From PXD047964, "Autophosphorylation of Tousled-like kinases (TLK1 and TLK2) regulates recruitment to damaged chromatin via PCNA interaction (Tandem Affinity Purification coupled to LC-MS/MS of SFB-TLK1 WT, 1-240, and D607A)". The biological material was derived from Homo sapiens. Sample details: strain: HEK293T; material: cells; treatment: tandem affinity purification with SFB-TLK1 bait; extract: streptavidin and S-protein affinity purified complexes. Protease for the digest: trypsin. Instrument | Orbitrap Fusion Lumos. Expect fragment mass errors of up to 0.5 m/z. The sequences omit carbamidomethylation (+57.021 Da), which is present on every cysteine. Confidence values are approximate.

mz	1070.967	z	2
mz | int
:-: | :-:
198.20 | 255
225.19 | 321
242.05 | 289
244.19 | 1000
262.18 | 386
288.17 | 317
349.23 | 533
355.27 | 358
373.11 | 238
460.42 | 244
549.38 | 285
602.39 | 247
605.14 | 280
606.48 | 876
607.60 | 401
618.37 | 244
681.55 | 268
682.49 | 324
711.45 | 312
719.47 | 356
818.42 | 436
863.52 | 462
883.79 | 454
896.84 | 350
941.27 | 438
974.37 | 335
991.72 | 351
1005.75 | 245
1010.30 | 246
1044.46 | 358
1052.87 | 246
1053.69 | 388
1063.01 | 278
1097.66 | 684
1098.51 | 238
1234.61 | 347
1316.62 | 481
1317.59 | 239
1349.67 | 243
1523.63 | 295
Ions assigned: 242.05 b3-H2O | 244.19 y2-H2O | 262.18 y2 | 349.23 y3 | 549.38 y5 | 606.48 y6 | 607.60 y6 iso1 | 618.37 b6 | 719.47 y7 | 863.52 y9 | 1044.46 b10 | 1097.66 y11 | 1098.51 y11 iso1 | 1234.61 y12 | 1349.67 y13 | 1523.63 y15
Suggested sequence: ASTN[Deamidated]NESSN[Deamidated]HSFGSLGSLSDK
How sure: 90%
Also possible: ASTNN[Deamidated]ESSN[Deamidated]HSFGSLGSLSDK - 5%
The site of the modification is ambiguous.
Modified residues: deamidation on N4 and deamidation on N9
Formula: C86H133N25O39
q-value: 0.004
Source protein: Serine/threonine-protein kinase tousled-like 1 (TLK1, Q9UKI8)
Order not shown by the fragments: A1-E6, S11-F12, G13-S14, S17-L18, D20-K21